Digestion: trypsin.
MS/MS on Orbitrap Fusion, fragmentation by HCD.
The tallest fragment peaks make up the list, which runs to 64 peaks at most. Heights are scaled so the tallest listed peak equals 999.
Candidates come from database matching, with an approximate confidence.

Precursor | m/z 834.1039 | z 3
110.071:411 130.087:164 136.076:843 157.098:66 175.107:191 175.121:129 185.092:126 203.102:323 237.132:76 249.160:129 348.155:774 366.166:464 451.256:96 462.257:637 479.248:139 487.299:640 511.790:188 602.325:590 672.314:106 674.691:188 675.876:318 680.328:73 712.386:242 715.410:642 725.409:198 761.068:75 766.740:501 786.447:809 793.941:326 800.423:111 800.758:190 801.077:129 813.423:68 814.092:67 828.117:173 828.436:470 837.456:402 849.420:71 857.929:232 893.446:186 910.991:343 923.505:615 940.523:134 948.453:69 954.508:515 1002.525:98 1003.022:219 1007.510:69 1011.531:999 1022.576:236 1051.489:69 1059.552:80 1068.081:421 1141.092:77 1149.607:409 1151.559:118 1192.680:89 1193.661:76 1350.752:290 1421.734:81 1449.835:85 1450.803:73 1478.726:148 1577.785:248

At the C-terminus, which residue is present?
The residue is arginine (R).

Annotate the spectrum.
175.121 y1 +R, 487.299 y4 +NVV, 602.325 y5 +N[+0.9840], 715.410 y6 +I, 786.447 y7 +A, 923.505 y8 +H, 462.257 y8 2+, 1022.576 y9 +V, 511.790 y9 2+, 1192.680 y11 +GI, 1350.752 y13 +GT, 675.876 y13 2+, 1449.835 y14 +V, 725.409 y14 2+, 793.941 y15 2+ +H, 837.456 y16 2+ +S, 910.991 y17 2+ +F, 954.508 y18 2+ +S, 1011.531 y19 2+ +N, 1068.081 y20 2+ +L, 712.386 y20 3+, 1149.607 y21 2+ +Y, 766.740 y21 3+, 800.423 y22 3+ +T, 203.102 b2 +TT, 366.166 b3 +Y, 479.248 b4 +L, 680.328 b6 +NS, 1051.489 b9 +FSH, 1478.726 b14, 1577.785 b15 +V, 857.929 b16 2+ +H, 893.446 b17 2+ +A, 1007.510 b19 2+ +IN[+0.9840], 1002.525 y19-H2O 2+, 1003.022 y19-NH3 2+, 1059.552 y20-NH3 2+, 1141.092 y21-NH3 2+, 185.092 b2-H2O, 348.155 b3-H2O, 849.420 b16-NH3 2+, 175.107 a2, 451.256 a4, 828.436 prec-NH3 3+, 157.098 internal-VG, 237.132 internal-HV, 110.071 H immonium, 136.076 Y immonium, 800.758 y22 3+ isotope

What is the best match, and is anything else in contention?
TTYLNSFSHVGTGIVHAIN[+0.9840]NVVR - 98%